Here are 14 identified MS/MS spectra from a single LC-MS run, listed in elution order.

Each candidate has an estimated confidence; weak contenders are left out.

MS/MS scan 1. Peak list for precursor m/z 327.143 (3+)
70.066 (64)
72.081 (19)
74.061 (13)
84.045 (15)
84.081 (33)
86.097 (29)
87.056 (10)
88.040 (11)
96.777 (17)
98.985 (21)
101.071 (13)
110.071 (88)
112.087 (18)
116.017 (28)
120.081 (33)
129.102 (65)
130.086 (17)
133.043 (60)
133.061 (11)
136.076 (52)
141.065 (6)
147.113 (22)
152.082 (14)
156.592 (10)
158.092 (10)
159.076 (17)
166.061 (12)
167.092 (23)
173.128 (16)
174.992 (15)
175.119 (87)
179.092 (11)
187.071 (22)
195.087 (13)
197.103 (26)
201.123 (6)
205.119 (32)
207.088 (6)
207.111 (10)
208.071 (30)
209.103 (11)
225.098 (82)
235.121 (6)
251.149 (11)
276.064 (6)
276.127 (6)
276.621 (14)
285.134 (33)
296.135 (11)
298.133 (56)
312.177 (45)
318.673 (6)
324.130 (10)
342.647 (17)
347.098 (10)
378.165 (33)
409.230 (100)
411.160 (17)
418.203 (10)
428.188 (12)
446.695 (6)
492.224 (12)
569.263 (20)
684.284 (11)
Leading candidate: SHADC(+57.02)PHR
ID confidence: 0.99
Peak annotations:
409.230: y3
110.071: imm. H
175.119: y1
225.098: b2
70.066: imm. P
133.043: imm. C(cam)
298.133: y7^3+
312.177: y2
378.165: y6^2+
285.134: y4^2+
205.119: y3^2+
197.103: a2
187.071: internal AD
569.263: y4
112.087: imm. R-NH3
411.160: b4
342.647: y5^2+
159.076: internal AD-CO
276.621: y4-NH3^2+
296.135: b3
209.103: internal HA
684.284: y5
88.040: imm. D
156.592: y2^2+
324.130: internal HAD
158.092: y1-NH3
235.121: internal PH
207.088: b2-H2O
276.064: internal DC(+57.02)
446.695: y7^2+

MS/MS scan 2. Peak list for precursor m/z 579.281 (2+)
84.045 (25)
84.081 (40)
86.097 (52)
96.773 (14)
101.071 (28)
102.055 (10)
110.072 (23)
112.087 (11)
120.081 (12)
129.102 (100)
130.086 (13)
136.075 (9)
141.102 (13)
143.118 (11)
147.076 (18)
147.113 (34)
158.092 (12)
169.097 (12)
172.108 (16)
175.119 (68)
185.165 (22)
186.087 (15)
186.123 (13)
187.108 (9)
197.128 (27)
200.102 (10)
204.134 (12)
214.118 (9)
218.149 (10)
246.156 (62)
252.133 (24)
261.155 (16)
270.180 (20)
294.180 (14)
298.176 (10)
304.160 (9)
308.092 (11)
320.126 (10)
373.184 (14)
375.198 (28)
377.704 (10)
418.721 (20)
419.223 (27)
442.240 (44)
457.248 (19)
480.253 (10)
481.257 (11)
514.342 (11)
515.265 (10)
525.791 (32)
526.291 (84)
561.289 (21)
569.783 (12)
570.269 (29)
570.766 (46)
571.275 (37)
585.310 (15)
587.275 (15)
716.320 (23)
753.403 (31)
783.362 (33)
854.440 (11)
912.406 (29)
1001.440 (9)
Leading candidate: RLGDEPDEAR
ID confidence: 0.99
Peak annotations:
175.119: y1
246.156: y2
86.097: imm. L/I
570.766: prec-NH3^2+
442.240: b4
783.362: b7
570.269: prec-H2O^2+
912.406: b8
375.198: y3
84.045: imm. E-H2O
716.320: y6
587.275: y5
158.092: y1-NH3
112.087: imm. R-NH3
102.055: imm. E

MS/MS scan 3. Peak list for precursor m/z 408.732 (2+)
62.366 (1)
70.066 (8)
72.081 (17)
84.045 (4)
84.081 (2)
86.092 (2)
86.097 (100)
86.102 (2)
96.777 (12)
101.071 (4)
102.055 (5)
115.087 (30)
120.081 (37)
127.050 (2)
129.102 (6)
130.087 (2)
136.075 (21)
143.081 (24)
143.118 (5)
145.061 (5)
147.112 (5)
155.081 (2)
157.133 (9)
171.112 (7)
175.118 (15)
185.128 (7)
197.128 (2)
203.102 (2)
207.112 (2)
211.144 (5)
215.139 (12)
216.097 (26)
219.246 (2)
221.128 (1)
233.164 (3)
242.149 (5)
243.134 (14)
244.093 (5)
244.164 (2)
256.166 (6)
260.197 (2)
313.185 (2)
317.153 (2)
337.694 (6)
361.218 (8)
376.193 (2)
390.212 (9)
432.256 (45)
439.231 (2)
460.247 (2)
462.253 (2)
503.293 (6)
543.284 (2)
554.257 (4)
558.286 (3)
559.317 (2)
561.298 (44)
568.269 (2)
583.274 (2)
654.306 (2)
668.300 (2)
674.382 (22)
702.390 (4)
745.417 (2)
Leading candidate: AALEASVR
ID confidence: 0.99
Peak annotations:
86.097: imm. L/I
432.256: y4
561.298: y5
115.087: a2
143.081: b2
674.382: y6
72.081: imm. V
175.118: y1
243.134: internal LE
215.139: internal LE-CO
157.133: internal AL-CO
361.218: y3
185.128: internal AL
337.694: y6^2+
256.166: b3
102.055: imm. E
84.045: imm. E-H2O
745.417: y7

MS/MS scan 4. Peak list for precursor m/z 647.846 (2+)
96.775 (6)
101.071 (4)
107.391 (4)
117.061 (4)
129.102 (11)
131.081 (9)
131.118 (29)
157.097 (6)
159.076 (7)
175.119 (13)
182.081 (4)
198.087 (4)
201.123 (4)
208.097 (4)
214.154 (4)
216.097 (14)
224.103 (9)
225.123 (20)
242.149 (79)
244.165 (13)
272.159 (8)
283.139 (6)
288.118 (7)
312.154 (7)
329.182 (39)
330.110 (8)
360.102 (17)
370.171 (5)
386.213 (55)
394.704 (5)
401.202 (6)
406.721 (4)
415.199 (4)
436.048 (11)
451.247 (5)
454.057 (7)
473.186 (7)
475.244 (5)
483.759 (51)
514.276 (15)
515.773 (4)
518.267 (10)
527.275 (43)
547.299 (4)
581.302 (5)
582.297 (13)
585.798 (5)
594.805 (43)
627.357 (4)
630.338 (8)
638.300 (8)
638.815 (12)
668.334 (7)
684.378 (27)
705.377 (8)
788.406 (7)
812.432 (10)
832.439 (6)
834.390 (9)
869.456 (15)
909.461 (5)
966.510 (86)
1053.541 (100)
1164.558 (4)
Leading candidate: IQSPGQGLQPNR
ID confidence: 0.99
Peak annotations:
1053.541: y10
966.510: y9
242.149: b2
386.213: y3
483.759: y9^2+
527.275: y10^2+
329.182: b3
684.378: y6
225.123: b2-NH3
514.276: y4
869.456: y8
216.097: internal QS
582.297: y11-H2O^2+
175.119: y1
812.432: y7
518.267: y10-H2O^2+
668.334: b7
312.154: b3-NH3
283.139: internal PGQ
581.302: internal PGQGLQ
370.171: internal QSPG
475.244: y9-NH3^2+
101.071: imm. Q
406.721: y7^2+
214.154: a2
198.087: internal QS-H2O
627.357: y5

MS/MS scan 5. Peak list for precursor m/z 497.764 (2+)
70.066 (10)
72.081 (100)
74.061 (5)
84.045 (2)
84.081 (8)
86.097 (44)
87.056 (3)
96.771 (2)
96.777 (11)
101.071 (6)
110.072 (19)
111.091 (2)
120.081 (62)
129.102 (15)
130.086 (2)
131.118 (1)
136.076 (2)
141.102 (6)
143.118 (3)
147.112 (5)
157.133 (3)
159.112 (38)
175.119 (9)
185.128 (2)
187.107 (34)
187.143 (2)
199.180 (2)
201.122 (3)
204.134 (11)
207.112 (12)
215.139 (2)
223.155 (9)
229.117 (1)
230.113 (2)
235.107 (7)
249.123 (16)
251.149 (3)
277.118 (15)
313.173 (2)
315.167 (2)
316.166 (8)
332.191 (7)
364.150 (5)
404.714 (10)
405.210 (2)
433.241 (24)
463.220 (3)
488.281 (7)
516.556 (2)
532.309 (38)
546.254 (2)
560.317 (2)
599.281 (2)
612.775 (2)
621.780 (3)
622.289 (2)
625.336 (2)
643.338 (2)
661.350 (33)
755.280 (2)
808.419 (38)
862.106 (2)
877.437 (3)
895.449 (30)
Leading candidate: VSFEVTQGK
ID confidence: 0.99
Peak annotations:
72.081: imm. V
120.081: imm. F
808.419: y7
532.309: y5
159.112: a2
187.107: b2
661.350: y6
895.449: y8
433.241: y4
249.123: internal FE-CO
277.118: internal FE
129.102: y1-H2O
207.112: internal SF-CO
204.134: y2
404.714: y7^2+
84.081: imm. K-NH3
316.166: b3-H2O
235.107: internal SF
332.191: y3
101.071: imm. Q
74.061: imm. T
147.112: y1
364.150: internal SFE
463.220: b4
877.437: y8-H2O
201.122: internal VT
130.086: y1-NH3
84.045: imm. E-H2O
230.113: internal TQ
643.338: y6-H2O
315.167: y3-NH3
229.117: internal EV

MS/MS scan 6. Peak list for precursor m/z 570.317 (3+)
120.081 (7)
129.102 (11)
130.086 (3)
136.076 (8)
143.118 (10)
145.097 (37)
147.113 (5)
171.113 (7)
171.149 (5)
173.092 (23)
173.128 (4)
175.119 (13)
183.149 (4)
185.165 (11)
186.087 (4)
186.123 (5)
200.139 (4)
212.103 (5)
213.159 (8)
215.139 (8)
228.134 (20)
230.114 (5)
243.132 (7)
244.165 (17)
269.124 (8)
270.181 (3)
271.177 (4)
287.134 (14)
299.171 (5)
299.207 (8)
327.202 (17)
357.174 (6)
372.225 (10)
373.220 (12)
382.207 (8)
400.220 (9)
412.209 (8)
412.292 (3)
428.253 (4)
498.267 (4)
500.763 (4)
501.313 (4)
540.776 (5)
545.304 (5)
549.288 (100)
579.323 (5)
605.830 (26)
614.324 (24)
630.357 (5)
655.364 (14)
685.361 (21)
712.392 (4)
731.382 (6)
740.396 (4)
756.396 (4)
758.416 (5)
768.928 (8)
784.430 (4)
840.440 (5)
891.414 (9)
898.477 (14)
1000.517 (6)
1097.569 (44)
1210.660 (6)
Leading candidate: TAGGIVLPGNAQEKPTR
ID confidence: 0.99
Peak annotations:
549.288: y10^2+
1097.569: y10
145.097: a2
605.830: y11^2+
173.092: b2
228.134: internal GGI
327.202: internal KPT
655.364: y12^2+
287.134: b4
175.119: y1
373.220: y3
185.165: internal IV-CO
372.225: a5
143.118: internal GI-CO
400.220: b5
382.207: b5-H2O
269.124: b4-H2O
768.928: y15^2+
213.159: internal IV
171.113: internal GI
1000.517: y9
1210.660: y11
540.776: y10-NH3^2+
299.171: internal AGGI
758.416: y6
230.114: b3
630.357: y5
212.103: b3-H2O
186.087: internal NA
501.313: y4
500.763: y9^2+
270.181: internal GIV

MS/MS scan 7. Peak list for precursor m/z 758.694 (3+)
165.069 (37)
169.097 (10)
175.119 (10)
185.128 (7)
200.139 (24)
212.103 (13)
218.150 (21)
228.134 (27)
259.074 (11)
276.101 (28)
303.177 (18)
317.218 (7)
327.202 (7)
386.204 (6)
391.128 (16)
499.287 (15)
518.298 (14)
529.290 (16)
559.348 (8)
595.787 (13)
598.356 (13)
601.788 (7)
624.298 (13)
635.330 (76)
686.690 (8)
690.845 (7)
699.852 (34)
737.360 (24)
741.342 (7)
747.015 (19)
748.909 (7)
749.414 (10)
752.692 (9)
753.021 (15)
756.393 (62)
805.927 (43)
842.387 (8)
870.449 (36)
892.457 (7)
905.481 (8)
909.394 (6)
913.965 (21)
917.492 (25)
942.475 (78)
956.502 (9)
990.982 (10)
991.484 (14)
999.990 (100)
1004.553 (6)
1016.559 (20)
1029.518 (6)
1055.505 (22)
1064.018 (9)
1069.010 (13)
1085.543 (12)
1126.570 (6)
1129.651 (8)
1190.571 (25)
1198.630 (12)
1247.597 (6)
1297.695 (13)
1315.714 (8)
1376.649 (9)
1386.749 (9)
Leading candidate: M(+15.99)QDGSEVLEPDENRLLEQR
ID confidence: 0.99
Peak annotations:
999.990: y17^2+
942.475: y16^2+
635.330: y10^2+
756.393: y12^2+
805.927: y13^2+
870.449: y14^2+
699.852: y11^2+
276.101: b2
737.360: prec-CH4SO^3+
1055.505: y18-NH3^2+
913.965: y15^2+
303.177: y2
529.290: y8^2+
391.128: b3
753.021: prec-NH3^3+
991.484: y17-NH3^2+
212.103: b2-CH4SO
259.074: b2-NH3
175.119: y1
990.982: y17-H2O^2+
1064.018: y18^2+
752.692: prec-H2O^3+
690.845: y11-H2O^2+

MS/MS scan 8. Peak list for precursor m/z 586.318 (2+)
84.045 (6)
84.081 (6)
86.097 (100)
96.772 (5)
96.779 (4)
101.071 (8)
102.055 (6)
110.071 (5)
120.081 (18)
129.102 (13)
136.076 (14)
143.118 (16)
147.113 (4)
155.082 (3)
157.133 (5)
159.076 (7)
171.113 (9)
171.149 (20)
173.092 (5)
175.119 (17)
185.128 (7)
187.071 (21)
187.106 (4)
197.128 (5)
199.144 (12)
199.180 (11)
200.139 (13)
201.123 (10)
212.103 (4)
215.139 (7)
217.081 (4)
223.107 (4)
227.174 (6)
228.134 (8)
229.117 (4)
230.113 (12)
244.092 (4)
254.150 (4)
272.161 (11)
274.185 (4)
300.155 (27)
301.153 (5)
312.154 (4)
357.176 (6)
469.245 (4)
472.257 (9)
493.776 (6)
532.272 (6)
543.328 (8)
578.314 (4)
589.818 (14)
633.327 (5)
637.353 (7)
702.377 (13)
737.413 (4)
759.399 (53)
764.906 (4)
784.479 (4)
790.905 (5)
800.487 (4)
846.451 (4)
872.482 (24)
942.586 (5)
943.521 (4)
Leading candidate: GEILGGIEEVR
ID confidence: 0.99
Peak annotations:
86.097: imm. L/I
759.399: y7
300.155: b3
872.482: y8
187.071: b2
175.119: y1
143.118: internal LG-CO
702.377: y6
199.180: internal IL-CO
272.161: a3
201.123: internal EV-CO
171.113: internal LG
228.134: internal LGG
159.076: a2
227.174: internal IL
532.272: y4
357.176: internal GGIE
102.055: imm. E
84.045: imm. E-H2O
274.185: y2
229.117: internal EV

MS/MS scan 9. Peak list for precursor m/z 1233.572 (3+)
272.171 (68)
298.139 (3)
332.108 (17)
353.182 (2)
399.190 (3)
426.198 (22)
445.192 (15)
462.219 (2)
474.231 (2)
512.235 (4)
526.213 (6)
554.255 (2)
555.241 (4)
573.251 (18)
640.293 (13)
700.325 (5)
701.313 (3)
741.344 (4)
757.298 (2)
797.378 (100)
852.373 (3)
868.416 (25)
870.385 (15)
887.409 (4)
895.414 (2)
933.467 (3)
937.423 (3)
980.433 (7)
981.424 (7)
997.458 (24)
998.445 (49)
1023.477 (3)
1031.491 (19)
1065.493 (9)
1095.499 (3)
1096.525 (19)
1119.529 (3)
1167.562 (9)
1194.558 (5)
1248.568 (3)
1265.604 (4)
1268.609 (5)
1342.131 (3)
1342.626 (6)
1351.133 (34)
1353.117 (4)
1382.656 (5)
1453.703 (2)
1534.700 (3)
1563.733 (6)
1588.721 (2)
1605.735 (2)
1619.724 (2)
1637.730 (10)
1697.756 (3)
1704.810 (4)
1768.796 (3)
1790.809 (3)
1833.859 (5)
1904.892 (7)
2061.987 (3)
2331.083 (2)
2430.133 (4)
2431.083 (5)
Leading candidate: SDELQPAEQPPTTDQPPVADEANTAVEAPPESDPR
ID confidence: 0.99
Peak annotations:
797.378: y7
272.171: y2
998.445: b9
1351.133: y26^2+
868.416: y8
997.458: y9
426.198: y8-NH3^2+
1031.491: y20^2+
1096.525: y10
573.251: b5
332.108: b3
870.385: b8
445.192: b4
640.293: internal PPTTDQ
1637.730: b15
1167.562: y11
980.433: b9-H2O
981.424: b9-NH3
526.213: internal PPESD
1342.626: y26-NH3^2+
1563.733: y30^2+
2431.083: b23
1268.609: y12
700.325: y6
1194.558: y23-H2O^2+
1382.656: y13
512.235: internal PPTTD
555.241: b5-H2O
741.344: b7
399.190: y7^2+
1095.499: b10
1697.756: y16
2061.987: y20
1768.796: y17
298.139: internal PAE
852.373: b8-H2O
1342.131: y26-H2O^2+
474.231: y4
1453.703: y14
1619.724: b15-H2O

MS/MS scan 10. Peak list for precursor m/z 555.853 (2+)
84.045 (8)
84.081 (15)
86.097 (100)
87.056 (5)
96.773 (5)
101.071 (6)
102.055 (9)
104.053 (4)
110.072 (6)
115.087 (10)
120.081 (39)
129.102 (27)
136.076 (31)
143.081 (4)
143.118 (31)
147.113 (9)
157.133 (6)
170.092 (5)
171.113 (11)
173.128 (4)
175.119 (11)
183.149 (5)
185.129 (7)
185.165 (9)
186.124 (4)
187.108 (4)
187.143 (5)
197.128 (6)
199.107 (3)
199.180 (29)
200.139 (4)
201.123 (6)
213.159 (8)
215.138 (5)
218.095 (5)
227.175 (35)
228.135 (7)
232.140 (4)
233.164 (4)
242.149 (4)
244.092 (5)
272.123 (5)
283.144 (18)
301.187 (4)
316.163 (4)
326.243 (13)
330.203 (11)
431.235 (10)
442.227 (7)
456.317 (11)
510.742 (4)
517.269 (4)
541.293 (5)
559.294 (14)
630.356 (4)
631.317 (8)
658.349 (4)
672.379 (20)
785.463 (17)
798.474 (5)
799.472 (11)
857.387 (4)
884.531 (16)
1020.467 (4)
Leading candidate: ILVLLQGQAR
ID confidence: 0.99
Peak annotations:
86.097: imm. L/I
227.175: b2
199.180: a2
672.379: y6
785.463: y7
884.531: y8
559.294: y5
326.243: b3
175.119: y1
431.235: y4
84.045: imm. Q-NH3
101.071: imm. Q

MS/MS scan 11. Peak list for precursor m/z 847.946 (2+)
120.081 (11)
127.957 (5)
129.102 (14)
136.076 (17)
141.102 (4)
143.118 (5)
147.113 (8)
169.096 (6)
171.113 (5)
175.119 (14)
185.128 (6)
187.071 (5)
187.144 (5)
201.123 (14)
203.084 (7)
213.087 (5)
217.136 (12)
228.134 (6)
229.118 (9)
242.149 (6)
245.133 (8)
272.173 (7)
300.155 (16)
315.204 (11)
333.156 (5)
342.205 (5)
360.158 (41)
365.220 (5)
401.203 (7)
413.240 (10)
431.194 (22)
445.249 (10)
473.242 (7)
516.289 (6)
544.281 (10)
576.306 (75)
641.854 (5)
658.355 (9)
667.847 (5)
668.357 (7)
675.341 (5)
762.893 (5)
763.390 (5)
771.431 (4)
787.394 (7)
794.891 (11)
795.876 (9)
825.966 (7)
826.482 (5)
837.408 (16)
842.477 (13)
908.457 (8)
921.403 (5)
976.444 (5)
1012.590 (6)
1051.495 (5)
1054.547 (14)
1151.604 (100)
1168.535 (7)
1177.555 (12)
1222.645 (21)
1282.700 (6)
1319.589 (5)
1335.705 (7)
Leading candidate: MLDIAPPAVSANAEPAK
ID confidence: 0.99
Peak annotations:
1151.604: y12
576.306: y12^2+
360.158: b3
1222.645: y13
300.155: internal DIA
201.123: y2-NH3
1054.547: y11
129.102: y1-H2O
217.136: a2
315.204: y3
445.249: a4
544.281: b5
413.240: internal LDIA
229.118: internal LD
147.113: y1
245.133: b2
787.394: y8
473.242: b4
169.096: internal AP
185.128: internal IA
342.205: internal LDI
171.113: internal AV
365.220: internal PPAV
143.118: internal AV-CO
141.102: internal AP-CO

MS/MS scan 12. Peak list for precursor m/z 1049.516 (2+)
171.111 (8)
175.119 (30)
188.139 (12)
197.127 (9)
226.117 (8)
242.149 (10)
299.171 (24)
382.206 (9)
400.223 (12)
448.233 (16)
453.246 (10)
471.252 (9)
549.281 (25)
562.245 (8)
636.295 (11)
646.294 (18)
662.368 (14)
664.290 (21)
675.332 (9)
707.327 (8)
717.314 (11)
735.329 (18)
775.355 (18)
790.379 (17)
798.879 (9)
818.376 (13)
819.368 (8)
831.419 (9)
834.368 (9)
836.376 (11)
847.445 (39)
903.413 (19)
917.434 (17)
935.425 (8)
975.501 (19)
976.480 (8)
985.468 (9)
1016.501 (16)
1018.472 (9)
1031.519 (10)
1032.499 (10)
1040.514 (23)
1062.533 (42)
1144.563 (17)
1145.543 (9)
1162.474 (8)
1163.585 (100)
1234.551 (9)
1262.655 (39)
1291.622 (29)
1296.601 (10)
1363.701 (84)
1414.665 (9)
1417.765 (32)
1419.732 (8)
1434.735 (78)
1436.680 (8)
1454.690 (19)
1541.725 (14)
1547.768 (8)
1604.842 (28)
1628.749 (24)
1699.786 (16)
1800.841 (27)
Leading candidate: GYDSAGLATVTSQGQLTC(+57.02)LR
ID confidence: 0.99
Peak annotations:
1163.585: y10
1363.701: y12
1434.735: y13
1062.533: y9
847.445: y7
1262.655: y11
175.119: y1
1604.842: y15
549.281: y4
299.171: internal GQL
1040.514: prec-H2O^2+
664.290: b7
975.501: y8
735.329: b8
917.434: b10-H2O
448.233: y3
662.368: y5
818.376: b9-H2O
836.376: b9
636.295: a7
717.314: b8-H2O
242.149: internal QL
1018.472: b11-H2O
1234.551: b13-NH3
1436.680: b15
171.111: internal GL

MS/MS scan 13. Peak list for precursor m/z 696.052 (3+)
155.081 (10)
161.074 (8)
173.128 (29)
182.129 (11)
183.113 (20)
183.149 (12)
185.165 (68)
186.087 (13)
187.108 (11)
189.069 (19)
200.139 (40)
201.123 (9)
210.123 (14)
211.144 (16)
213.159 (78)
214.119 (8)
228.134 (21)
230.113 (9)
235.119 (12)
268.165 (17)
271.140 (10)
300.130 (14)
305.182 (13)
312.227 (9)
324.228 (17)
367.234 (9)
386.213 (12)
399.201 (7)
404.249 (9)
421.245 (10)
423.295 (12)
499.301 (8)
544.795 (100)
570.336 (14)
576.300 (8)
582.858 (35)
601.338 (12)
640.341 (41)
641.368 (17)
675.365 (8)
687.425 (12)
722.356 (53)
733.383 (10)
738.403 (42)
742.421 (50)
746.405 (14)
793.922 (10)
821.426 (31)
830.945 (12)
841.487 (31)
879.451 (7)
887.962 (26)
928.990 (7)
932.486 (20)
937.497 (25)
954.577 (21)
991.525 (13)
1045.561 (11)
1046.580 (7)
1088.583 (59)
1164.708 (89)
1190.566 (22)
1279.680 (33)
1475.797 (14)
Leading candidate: VLVNGQPVPHLWAVGDVTGK
ID confidence: 0.99
Peak annotations:
213.159: b2
185.165: a2
738.403: y14^2+
640.341: y12^2+
1279.680: y12
887.962: y17^2+
937.497: y18^2+
932.486: y9
1475.797: y14
300.130: internal NGQ
746.405: y8
305.182: y3
830.945: y16^2+
187.108: y2-NH3
1045.561: y10
793.922: y15-NH3^2+
271.140: internal VNG
404.249: y4
312.227: b3
675.365: y7
576.300: y6
928.990: y18-NH3^2+
879.451: y17-NH3^2+
399.201: internal VNGQ
Probably co-isolated: QVPLLVTAALPNR, charge 2, m/z 696.42; its peaks: b2 228.134, y3 386.213, y4 499.301, y5 570.336, y6 641.368, y7 742.421, y8 841.487, y9 954.577, y11 1164.708

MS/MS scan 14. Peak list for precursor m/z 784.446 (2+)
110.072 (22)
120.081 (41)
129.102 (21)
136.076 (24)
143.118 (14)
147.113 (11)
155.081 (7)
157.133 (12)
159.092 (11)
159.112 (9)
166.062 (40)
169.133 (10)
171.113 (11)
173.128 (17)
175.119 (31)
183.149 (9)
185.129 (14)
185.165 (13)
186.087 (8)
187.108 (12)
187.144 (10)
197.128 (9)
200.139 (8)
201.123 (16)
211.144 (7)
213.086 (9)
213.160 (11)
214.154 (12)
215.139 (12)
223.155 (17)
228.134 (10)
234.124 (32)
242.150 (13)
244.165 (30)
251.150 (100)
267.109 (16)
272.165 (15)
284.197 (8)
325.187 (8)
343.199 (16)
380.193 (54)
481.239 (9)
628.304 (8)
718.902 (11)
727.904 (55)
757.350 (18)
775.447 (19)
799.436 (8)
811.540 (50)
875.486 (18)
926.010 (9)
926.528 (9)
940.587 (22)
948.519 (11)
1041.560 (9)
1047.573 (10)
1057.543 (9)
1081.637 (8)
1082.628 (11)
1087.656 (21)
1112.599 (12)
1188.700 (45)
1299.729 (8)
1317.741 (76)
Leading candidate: IHETFEPLVTLLR
ID confidence: 0.99
Peak annotations:
251.150: b2
1317.741: y11
727.904: y12^2+
380.193: b3
811.540: y7
1188.700: y10
120.081: imm. F
175.119: y1
110.072: imm. H
940.587: y8
1087.656: y9
775.447: prec-H2O^2+
757.350: b6
223.155: a2
173.128: internal VT-CO
201.123: internal VT
267.109: internal HE
185.165: internal LV-CO
215.139: internal TL
718.902: y12-H2O^2+
213.160: internal LV
187.144: internal TL-CO
481.239: b4
197.128: internal TL-H2O
183.149: internal PL-CO
1299.729: y11-H2O
628.304: b5
211.144: internal PL

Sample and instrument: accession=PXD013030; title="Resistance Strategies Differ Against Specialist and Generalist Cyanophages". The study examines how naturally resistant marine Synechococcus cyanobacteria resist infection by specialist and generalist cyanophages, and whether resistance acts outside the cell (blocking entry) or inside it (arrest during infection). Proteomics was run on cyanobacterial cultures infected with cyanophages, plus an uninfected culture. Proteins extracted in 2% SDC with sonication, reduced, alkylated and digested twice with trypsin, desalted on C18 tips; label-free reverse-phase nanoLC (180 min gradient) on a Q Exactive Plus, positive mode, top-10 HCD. enzyme=trypsin. Fragmentation method: HCD.